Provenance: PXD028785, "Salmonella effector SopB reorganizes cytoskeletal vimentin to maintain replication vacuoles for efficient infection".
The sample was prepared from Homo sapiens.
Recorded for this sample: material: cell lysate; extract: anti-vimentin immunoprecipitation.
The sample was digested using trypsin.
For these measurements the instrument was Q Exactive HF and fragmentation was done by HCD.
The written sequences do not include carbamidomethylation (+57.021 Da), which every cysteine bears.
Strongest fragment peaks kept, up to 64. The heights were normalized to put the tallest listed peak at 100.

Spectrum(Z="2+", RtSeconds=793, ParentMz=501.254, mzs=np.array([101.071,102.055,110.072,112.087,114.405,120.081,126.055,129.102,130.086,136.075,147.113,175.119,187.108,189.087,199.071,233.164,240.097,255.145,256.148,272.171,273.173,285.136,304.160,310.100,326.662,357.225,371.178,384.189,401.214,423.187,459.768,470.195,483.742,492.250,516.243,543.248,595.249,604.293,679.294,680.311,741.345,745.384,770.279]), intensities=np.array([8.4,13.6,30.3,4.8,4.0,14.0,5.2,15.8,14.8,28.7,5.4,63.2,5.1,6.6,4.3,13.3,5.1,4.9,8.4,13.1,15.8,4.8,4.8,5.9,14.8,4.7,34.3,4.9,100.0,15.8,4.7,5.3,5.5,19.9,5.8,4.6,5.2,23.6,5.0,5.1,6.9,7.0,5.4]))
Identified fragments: {"175.119": "y1 +R", "272.171": "y2 +P", "401.214": "y3 +E", "516.243": "y4 +D", "357.225": "b3 +RSL", "255.145": "y2-NH3", "384.189": "y3-NH3", "741.345": "y6-NH3", "371.178": "y6-NH3 2+", "492.250": "p-H2O 2+", "102.055": "imm E", "112.087": "imm R-NH3"}
Rank 1: RSLEDEPR, 95%
PTMs: none | Formula: C40H68N14O16 | Backbone bonds with an ion: 5 of 7 | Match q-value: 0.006 | Order not shown by the fragments: R1-L3